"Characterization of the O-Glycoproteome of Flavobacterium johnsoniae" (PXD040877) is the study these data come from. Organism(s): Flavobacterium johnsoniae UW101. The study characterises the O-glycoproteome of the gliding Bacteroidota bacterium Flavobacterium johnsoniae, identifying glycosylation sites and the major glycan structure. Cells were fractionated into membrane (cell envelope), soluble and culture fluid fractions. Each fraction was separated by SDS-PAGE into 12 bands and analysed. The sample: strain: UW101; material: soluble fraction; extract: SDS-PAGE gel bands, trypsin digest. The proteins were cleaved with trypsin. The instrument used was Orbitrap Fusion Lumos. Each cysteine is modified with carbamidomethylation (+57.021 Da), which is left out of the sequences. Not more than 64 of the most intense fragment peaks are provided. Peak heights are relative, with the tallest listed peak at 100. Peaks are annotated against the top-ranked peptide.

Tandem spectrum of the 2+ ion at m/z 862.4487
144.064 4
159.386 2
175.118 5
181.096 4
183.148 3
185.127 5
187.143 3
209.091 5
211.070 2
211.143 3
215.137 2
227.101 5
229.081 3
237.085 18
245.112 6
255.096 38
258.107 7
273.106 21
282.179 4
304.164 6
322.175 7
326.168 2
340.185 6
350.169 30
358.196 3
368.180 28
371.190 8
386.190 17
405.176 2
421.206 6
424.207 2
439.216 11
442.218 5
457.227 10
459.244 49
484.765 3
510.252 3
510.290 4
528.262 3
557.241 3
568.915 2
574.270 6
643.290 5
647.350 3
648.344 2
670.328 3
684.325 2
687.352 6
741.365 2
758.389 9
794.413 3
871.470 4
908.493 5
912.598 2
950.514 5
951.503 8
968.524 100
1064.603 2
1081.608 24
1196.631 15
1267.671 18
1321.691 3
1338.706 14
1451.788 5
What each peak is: y1 (175.118), y3 (459.244), y4 (574.270), y5 (687.352), y6 (758.389), y7 (871.470), y8 (968.524), y8 2+ (484.765), y9 (1081.608), y10 (1196.631), y11 (1267.671), y12 (1338.706), y13 (1451.788), b2 (273.106), b3 (386.190), b4 (457.227), b5 (528.262), b6 (643.290), y3-NH3 (442.218), y4-NH3 (557.241), y5-NH3 (670.328), y6-NH3 (741.365), y8-H2O (950.514), y8-NH3 (951.503), y12-NH3 (1321.691), b2-H2O (255.096), b3-H2O (368.180), b4-H2O (439.216), b5-H2O (510.252), a1 (144.064), a2 (245.112), a3 (358.196), int IP-CO (183.148), int LA (185.127), int TL-CO (187.143), int IP (211.143), int TL (215.137), int AAD (258.107), int PLA (282.179), int DIP (326.168), int LAAD (371.190), int PLAID (510.290), int PLAIDH (647.350)
Top hit: (ac)-ETLAADIPLAIDHFR [very likely, 90%]
PTMs: acetylation on the N-terminus | Chemical formula: C78H122N20O24 | Theoretical neutral mass: 1722.8941 Da | Precursor mass error: -6.5 ppm | Intensity explained: 81% | Bonds covered: 12 of 14 | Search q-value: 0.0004 | Species: Flavobacterium johnsoniae | Measured neutral mass: 1722.883 Da | Residues whose order the peaks leave open: E1-T2, H13-F14